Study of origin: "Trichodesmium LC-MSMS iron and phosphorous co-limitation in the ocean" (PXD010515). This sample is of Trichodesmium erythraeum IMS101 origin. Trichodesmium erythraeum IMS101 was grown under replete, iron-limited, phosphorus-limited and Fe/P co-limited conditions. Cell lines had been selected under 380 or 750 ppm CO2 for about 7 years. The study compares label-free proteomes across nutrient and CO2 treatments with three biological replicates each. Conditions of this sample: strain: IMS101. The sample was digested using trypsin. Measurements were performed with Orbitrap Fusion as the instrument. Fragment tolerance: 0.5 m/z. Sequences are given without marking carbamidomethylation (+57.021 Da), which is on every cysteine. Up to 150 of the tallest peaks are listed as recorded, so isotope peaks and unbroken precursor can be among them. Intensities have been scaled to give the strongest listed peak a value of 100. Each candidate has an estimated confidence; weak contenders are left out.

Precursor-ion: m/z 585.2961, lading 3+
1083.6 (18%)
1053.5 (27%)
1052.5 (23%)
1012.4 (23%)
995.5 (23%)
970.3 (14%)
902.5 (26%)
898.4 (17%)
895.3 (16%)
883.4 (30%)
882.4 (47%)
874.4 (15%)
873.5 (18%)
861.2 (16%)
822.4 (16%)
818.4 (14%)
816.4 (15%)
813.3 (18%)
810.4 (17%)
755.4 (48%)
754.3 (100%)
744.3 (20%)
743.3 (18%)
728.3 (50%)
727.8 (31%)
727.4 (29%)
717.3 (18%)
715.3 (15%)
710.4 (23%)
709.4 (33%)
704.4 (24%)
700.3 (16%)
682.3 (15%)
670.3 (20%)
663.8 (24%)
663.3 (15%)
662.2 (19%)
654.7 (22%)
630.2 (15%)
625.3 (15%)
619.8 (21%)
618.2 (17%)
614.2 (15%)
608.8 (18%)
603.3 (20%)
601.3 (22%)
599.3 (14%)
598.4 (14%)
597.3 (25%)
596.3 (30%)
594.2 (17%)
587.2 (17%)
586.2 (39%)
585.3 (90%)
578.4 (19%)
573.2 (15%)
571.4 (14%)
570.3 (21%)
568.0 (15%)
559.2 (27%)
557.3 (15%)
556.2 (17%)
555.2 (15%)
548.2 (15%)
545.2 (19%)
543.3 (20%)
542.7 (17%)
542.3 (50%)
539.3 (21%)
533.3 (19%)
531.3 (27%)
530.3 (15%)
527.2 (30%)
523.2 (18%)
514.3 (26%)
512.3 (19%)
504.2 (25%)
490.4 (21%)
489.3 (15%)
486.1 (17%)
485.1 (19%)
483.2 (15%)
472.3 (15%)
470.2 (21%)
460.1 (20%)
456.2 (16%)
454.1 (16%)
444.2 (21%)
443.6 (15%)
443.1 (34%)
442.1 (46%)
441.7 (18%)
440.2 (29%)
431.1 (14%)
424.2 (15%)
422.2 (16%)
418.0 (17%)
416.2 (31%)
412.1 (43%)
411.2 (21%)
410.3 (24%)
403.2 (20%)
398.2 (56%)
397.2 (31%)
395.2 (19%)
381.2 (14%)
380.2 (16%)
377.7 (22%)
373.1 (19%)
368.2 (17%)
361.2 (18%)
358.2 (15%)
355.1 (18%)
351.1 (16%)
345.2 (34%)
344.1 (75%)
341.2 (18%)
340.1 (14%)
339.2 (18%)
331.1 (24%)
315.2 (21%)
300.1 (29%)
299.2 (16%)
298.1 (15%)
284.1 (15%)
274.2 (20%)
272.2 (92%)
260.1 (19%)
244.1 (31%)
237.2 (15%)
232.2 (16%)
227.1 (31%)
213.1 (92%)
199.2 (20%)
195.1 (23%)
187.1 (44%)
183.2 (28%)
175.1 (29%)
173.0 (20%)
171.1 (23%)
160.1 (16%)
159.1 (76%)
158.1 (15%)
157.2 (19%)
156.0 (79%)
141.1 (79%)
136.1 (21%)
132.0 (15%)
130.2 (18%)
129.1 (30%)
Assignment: LWESWGIKPDVVMGH (prob. 99%)
Chemical formula: C82H120N20O21S | Calculated monoisotopic mass: 1752.8658 Da | Explained intensity: 26% | Bond coverage: 11 of 14 | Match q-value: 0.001 | Order not fixed by the main ion series: L1-W2, E3-S4, P9-D10
Matched peaks: 156.0 (y1) | 159.1 (immonium W) | 195.1 (y2-H2O) | 213.1 (y2) | 272.2 (a2) | 300.1 (b2) | 344.1 (y3) | 377.7 (y7^2) | 442.1 (y8^2) | 443.1 (y4) | 527.2 (y10^2) | 542.3 (y5) | 619.8 (y11^2) | 728.3 (y13^2) | 754.3 (y7) | 755.4 (y7 iso1) | 882.4 (y8) | 883.4 (y8 iso1) | 995.5 (y9) | 1052.5 (y10)